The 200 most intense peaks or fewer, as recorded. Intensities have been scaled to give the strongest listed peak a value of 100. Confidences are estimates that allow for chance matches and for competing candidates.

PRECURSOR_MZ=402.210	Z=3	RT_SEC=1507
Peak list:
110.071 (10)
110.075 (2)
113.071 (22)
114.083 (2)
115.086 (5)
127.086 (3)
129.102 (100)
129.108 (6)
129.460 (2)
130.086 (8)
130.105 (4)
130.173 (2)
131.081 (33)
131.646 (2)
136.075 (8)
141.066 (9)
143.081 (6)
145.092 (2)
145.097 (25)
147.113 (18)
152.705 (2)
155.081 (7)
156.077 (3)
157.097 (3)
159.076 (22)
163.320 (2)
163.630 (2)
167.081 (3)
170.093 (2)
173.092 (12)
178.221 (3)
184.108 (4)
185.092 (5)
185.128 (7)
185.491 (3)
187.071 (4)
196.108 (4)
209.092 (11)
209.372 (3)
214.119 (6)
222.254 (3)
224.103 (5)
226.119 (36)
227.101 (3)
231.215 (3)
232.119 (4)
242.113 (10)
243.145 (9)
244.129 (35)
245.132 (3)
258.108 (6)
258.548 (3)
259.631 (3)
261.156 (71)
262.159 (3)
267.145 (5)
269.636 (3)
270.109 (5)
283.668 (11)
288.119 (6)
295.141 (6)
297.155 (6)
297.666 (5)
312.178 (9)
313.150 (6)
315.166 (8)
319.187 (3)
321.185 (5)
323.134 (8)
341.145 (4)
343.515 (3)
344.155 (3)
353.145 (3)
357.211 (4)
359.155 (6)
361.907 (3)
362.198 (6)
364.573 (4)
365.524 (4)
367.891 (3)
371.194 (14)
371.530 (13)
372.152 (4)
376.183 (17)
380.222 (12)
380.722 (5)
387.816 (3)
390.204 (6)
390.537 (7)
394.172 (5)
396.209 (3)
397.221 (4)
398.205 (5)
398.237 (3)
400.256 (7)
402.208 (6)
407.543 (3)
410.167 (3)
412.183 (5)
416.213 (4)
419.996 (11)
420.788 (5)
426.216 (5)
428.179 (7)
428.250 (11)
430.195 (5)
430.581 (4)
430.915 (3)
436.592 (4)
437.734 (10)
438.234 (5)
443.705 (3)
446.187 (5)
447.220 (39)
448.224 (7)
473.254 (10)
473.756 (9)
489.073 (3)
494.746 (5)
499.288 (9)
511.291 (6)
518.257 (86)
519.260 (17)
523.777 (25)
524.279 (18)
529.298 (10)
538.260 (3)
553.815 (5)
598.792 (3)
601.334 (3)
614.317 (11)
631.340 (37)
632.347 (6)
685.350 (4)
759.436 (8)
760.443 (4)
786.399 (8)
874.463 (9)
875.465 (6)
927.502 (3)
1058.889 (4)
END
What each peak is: 147.113: y1; 261.156: y2; 131.081: y2++; 376.183: y3; 447.220: y4; 518.257: y5; 259.631: y5++; 631.340: y6; 759.436: y7; 380.222: y7++; 874.463: y8; 437.734: y8++; 473.254: y9++; 523.777: y10++; 159.076: b2; 446.187: b5; 129.102: y1-H2O; 130.086: y1-NH3; 243.145: y2-H2O; 244.129: y2-NH3; 359.155: y3-NH3; 430.195: y4-NH3; 614.317: y6-NH3; 141.066: b2-H2O; 242.113: b3-H2O; 313.150: b4-H2O; 428.179: b5-H2O; 371.194: b8-NH3++; 396.209: prec-H2O+++; 402.208: prec+++; 115.086: int AA-CO; 143.081: int AA; 145.097: int TA-CO; 155.081: int TA-H2O; 173.092: int TA; 185.128: int IA; 187.071: int AD; 258.108: int AAD; 270.109: int TAD-H2O; 288.119: int TAD; 315.166: int ADK; 357.211: int DKI; 372.152: int AADN; 416.213: int TADK; 428.250: int ADKI; 245.132: y2-NH3 13C; 262.159: y2 13C; 380.722: y7++ 13C; 438.234: y8++ 13C; 448.224: y4 13C; 473.756: y9++ 13C; 519.260: y5 13C; 524.279: y10++ 13C; 632.347: y6 13C; 760.443: y7 13C; 875.465: y8 13C
Leading candidate: GTTADKIAADNK (confidence 99%)
Mods: none | Chemical formula: C49H85N15O20 | Calculated mass: 1203.6095 Da | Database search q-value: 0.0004 | Taxon: Staphylococcus aureus | Stretches of unproven order: G1-T2

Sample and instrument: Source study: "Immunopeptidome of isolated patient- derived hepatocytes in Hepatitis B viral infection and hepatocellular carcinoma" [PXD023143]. Organism: Homo sapiens. The sample: extract: HLA-I bound peptides (immunoprecipitation). The experiment did not involve protease digestion of the sample. Spectra from Orbitrap Fusion Lumos, fragmentation method HCD.